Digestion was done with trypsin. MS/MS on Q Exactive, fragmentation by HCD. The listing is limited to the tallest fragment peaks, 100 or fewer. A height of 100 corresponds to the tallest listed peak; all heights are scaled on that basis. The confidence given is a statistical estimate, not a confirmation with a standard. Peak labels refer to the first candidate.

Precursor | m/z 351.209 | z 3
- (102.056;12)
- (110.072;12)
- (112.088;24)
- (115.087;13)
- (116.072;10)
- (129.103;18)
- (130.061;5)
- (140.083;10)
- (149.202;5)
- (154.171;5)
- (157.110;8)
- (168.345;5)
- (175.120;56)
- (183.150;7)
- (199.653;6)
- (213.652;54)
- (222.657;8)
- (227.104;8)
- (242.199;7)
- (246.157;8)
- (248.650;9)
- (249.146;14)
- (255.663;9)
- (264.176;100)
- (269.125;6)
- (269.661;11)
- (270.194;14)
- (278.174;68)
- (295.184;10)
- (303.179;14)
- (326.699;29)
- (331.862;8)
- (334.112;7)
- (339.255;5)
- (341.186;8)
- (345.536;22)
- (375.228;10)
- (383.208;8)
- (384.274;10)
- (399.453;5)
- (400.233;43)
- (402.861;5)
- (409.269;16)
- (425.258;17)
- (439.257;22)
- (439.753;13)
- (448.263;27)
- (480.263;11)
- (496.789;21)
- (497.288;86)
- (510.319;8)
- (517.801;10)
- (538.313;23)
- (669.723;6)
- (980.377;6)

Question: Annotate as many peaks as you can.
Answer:
m/z 102.056: E immonium
m/z 112.088: R-NH3 immonium
m/z 157.110: y1-H2O
m/z 175.120: y1
m/z 213.652: b3 2+
m/z 227.104: internal-EP
m/z 242.199: a2
m/z 249.146: y4 2+
m/z 269.661: b4-NH3 2+
m/z 270.194: b2
m/z 278.174: b4 2+
m/z 303.179: y2
m/z 326.699: b5 2+
m/z 345.536: prec-NH3 3+
m/z 375.228: b6 2+
m/z 383.208: y3-NH3
m/z 400.233: y3
m/z 409.269: b3-NH3
m/z 439.257: b7 2+
m/z 439.753: y7-NH3 2+
m/z 448.263: y7 2+
m/z 480.263: y4-NH3
m/z 497.288: y4
m/z 538.313: b4-NH3

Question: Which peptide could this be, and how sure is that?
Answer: RIREPPQR, high

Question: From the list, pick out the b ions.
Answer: b2, b3, b4, b5, b6 and b7.